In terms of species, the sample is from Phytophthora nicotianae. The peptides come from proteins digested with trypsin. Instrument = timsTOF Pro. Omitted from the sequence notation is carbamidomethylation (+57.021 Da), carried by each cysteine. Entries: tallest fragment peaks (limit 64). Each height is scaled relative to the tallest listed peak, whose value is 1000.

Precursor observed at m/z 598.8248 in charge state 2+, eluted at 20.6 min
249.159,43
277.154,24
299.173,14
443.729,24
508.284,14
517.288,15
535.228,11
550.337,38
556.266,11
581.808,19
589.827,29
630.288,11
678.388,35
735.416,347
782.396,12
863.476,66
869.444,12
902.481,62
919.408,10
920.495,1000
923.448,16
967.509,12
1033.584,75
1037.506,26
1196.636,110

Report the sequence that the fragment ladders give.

The precursor's neutral mass is 1195.635 Da, given m/z 598.8248 and charge 2+.

Beginning at water plus a proton (19.018), read the y ions from the C-terminus:
y 550.337: +531.319 = a gap that this step does not resolve
y 678.388: +128.051 = Q
y 735.416: +57.028 = G
y 863.476: +128.060 = Q
y 920.495: +57.019 = G
y 1033.584: +113.089 = L/I
From: last y ion; to: whole peptide (MH+); difference: 163.06 = Y

The b ladder begins at 1.007 (a proton) and is read from the N-terminus:
b2 277.154: +276.147 = a gap that could be L/I + Y
b 923.448: +646.294 = a gap that this step does not resolve
Difference between MH+ less water and the last b ion: 255.18 = a gap that could be R + V

b 923.448 plus y 550.337 differs from the neutral mass plus two protons by 276.14 = a gap that could be L/I + Y

Reading, N- to C-terminus: YLGQGQ{276.14}{255.18} (unresolved stretches are given as masses). Any L could be I.

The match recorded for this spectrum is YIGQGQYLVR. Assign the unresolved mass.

YL accounts for the 276.14 gap (calc. 276.147).
VR accounts for the 255.18 gap (calc. 255.170).
Whole peptide: calculated 1195.635 Da, measured 1195.635.

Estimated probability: 0.99
Ions assigned: {"920.495": "y8", "735.416": "y6", "1196.636": "precursor", "1033.584": "y9", "863.476": "y7", "249.159": "a2", "550.337": "y4", "678.388": "y5", "589.827": "precursor-H2O++", "277.154": "b2", "923.448": "b8", "517.288": "y9++", "299.173": "int(IGQ)", "630.288": "b6-NH3"}